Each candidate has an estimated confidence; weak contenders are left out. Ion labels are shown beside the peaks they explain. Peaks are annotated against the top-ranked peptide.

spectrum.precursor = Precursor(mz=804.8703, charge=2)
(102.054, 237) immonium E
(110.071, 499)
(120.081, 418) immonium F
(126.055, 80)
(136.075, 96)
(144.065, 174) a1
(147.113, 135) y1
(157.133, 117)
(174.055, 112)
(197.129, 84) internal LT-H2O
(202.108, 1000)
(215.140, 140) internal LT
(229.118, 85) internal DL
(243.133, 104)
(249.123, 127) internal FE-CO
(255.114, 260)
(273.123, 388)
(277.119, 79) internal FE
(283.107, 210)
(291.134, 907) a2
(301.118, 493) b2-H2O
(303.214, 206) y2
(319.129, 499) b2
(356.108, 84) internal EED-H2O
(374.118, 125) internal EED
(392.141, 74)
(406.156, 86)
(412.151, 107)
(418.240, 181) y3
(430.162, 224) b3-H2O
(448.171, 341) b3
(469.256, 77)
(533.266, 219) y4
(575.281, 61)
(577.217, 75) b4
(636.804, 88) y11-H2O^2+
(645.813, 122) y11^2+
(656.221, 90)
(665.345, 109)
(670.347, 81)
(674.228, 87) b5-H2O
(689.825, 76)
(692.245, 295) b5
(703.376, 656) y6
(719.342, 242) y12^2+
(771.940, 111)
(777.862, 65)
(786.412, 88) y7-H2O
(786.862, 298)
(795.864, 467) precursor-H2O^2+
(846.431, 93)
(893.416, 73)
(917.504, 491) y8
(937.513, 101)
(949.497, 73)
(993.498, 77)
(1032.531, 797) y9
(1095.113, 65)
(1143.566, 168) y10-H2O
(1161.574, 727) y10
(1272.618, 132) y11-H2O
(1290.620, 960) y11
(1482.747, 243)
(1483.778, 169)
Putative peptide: (ac)-EFEEDLTGIDDRK
P(correct): 0.99
Modified residues: acetylation on the N-terminus | Formula: C68H105N17O28 | Calculated mass: 1607.7315 Da | Error: -3.4 ppm | Bonds covered: 10 of 12 | Protein: Retinol-binding protein 1 (RBP1, P09455) | Residues: 70-82 | Measured neutral mass: 1607.726 Da | Order not fixed by the main ion series: L6-T7, G8-I9

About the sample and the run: The sample was sourced from Homo sapiens. Peptides were generated by digestion with trypsin. Fragmentation used: HCD.